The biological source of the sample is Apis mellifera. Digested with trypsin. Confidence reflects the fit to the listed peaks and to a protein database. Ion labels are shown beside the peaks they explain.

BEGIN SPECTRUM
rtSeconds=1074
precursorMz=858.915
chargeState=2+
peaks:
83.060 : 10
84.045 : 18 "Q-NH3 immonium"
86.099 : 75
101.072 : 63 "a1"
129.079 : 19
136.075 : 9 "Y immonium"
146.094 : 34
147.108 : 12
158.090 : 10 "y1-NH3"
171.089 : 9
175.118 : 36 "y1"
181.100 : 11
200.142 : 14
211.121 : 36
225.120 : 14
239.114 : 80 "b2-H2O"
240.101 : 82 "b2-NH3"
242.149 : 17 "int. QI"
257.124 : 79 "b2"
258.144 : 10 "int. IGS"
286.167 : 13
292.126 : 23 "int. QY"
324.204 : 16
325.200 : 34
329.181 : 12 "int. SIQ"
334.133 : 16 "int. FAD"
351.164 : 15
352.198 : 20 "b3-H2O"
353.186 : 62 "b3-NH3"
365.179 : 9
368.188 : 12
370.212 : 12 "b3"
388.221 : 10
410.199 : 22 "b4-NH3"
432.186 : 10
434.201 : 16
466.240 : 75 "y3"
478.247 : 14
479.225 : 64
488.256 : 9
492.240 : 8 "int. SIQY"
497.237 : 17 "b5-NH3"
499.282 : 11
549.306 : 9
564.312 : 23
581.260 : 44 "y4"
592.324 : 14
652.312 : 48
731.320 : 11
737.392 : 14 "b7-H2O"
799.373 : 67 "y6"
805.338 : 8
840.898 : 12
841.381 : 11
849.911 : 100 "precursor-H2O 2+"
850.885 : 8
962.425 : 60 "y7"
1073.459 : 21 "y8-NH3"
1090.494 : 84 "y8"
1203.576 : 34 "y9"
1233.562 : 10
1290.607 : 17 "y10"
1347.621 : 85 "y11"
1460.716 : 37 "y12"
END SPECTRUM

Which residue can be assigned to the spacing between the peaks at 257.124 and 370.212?
Here the gap is 113.088, a match for leucine or isoleucine (L/I) with its residue mass of 113.084.

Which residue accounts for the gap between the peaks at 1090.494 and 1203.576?
A difference of 113.082 is observed; it matches leucine or isoleucine (L/I), residue mass 113.084.

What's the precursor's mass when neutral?
1715.815 Da = 2 × (m/z − 1.00728).

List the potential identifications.
1) QQIGSIQYFADYQR	0.99

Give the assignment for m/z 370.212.
The identity of the m/z 370.212 peak is b3: the first 3 residues (QQI), charge 1+.

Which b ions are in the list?
b2 and b3.

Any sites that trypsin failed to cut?
Zero missed sites.